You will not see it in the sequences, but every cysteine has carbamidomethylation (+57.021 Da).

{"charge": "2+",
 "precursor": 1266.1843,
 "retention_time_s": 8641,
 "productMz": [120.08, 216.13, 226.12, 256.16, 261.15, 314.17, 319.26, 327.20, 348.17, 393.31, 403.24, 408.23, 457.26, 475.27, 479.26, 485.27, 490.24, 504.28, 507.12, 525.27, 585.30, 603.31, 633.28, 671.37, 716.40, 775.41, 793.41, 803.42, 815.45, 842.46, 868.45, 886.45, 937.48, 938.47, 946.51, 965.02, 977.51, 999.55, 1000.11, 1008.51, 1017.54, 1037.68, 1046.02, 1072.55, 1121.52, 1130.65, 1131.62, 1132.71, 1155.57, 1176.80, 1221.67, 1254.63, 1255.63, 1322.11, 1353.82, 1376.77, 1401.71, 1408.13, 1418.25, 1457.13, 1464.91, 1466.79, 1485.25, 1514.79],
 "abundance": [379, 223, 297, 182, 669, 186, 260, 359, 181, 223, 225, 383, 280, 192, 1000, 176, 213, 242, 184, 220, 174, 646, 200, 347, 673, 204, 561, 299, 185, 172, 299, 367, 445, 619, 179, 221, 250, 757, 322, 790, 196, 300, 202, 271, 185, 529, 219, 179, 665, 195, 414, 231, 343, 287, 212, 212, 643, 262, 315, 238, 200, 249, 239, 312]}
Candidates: {"AALAEFISTLIFVFAGSGSGIAFNK": "confident"}
Modified residues: none
Mass error: +2.7 ppm
Explained intensity: 57%
Protein: Aquaporin TIP1-1 (L484_022578, W9RIV2)
Position in protein: 22-46
Observed mass: 2530.354 Da
Peak identities:
120.08 F immonium
256.16 b3
261.15 y2
314.17 int. LAE
327.20 b4
408.23 y3
479.26 y4
585.30 b6-18
603.31 b6
716.40 b7
775.41 y8-18
793.41 y8
803.42 b8
886.45 b9-18
937.48 y10
965.02 y19^2
999.55 b10-18
1008.51 y11
1017.54 b10
1130.65 b11
1155.57 y12
1221.67 y24-18^2
1254.63 y13
1255.63 y13 13C
1376.77 b13
1401.71 y14
1514.79 y15

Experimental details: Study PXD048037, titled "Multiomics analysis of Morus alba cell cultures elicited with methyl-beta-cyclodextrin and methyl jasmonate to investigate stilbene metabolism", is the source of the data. Sample source (organism): Morus alba. Experimental condition: material: suspension culture cells; extract: total protein, phenol extraction, tryptic digest; time: 48 h. The peptides result from digestion with trypsin. Instrument and fragmentation method: 6550 iFunnel Q-TOF LC/MS, CID.